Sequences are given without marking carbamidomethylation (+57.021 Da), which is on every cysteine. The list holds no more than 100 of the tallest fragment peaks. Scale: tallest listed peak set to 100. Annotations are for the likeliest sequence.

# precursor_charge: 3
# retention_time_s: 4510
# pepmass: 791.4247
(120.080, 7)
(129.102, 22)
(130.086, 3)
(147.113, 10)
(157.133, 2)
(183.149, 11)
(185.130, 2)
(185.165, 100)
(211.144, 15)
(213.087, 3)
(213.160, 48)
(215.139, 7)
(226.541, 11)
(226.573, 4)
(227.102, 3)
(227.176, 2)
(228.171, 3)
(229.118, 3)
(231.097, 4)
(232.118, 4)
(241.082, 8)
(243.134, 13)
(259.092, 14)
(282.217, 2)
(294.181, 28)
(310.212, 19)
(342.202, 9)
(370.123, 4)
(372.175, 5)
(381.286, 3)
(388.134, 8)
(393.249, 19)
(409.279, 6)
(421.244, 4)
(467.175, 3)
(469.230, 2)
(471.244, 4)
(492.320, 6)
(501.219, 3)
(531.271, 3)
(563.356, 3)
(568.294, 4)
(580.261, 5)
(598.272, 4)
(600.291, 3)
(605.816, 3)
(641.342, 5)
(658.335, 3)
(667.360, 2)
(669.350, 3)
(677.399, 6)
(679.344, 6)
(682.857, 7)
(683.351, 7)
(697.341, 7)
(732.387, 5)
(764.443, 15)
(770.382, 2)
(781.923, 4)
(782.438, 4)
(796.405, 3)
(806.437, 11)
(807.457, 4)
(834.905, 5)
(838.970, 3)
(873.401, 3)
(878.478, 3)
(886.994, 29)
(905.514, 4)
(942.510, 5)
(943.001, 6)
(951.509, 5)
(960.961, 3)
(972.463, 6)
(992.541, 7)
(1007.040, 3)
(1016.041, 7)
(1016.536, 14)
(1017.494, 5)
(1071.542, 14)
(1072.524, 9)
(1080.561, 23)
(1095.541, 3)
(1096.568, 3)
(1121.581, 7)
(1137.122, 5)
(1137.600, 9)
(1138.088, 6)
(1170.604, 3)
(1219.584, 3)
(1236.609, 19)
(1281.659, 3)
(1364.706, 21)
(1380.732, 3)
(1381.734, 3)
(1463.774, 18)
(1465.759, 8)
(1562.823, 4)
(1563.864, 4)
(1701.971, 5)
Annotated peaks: {"147.113": "y(1)+", "294.181": "y(2)+", "393.249": "y(3)+", "492.320": "y(4)+", "563.356": "y(5)+", "677.399": "y(6)+", "806.437": "y(7)+", "905.514": "y(8)+", "992.541": "y(9)+", "1121.581": "y(10)+", "1236.609": "y(11)+", "1364.706": "y(12)+", "682.857": "y(12)++", "1463.774": "y(13)+", "732.387": "y(13)++", "781.923": "y(14)++", "886.994": "y(16)++", "951.509": "y(17)++", "1016.041": "y(18)++", "1080.561": "y(19)++", "213.160": "b(2)+", "342.202": "b(3)+", "471.244": "b(4)+", "600.291": "b(5)+", "697.341": "b(6)+", "1380.732": "b(12)+", "129.102": "y(1)-H2O+", "130.086": "y(1)-NH3+", "1219.584": "y(11)-NH3+", "878.478": "y(16)-NH3++", "942.510": "y(17)-H2O++", "943.001": "y(17)-NH3++", "1007.040": "y(18)-H2O++", "1071.542": "y(19)-H2O++", "185.165": "a(2)+", "183.149": "int PL-CO", "211.144": "int PL", "215.139": "int LE-CO", "227.102": "int EP", "228.171": "int VK", "229.118": "int VE", "231.097": "int EE-CO", "241.082": "int EE-H2O", "243.134": "int LE", "259.092": "int EE", "310.212": "int PLV", "370.123": "int EEE-H2O", "372.175": "int LEE", "388.134": "int EEE", "409.279": "int PLVV", "469.230": "int EEPL", "501.219": "int LEEE", "120.080": "immonium F", "1016.536": "y(18)++ iso1", "1381.734": "b(12)+ iso1"}
Match: VLEEEPLVVKDESVENAVVFK
Probability: 99%
Calculated mass: 2371.2523 Da
Precursor mass error: +0.0 ppm
Intensity explained: 76%
Source protein: Small-conductance mechanosensitive channel (Ferpe_1522, H9UDJ7)
Location: 186-206
Neutral mass: 2371.252 Da

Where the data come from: Species of origin: Fervidobacterium pennivorans DSM 9078. Sample details: strain: DSM 9078; genome: CP003260. Digest: trypsin. Acquired on Orbitrap Exploris 480.